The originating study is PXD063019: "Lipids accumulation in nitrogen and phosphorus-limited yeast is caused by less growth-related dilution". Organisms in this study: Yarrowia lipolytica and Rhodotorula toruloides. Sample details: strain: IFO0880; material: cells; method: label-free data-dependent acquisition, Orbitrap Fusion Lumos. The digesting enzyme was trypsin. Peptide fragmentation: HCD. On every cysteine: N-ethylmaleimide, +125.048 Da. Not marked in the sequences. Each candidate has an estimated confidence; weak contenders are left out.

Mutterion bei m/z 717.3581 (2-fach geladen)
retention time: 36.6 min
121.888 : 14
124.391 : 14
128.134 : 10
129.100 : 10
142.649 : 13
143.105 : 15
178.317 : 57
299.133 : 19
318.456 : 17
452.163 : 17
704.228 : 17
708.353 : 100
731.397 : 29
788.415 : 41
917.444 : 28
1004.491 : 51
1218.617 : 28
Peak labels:
299.13	b3-H2O
708.35	p-H2O^2
731.40	y7
788.42	y8
917.44	y9
1004.49	y10
1218.62	y12
Peptide candidates: {"QSTLSEGPSATLDK": "high"}
Monoisotopic mass: 1432.7046 Da
Precursor mass error: -2.0 ppm
Matched intensity: 62%
Measured neutral mass: 1432.702 Da
Stretches of unproven order: Q1-S2, T3-L4, P8-K14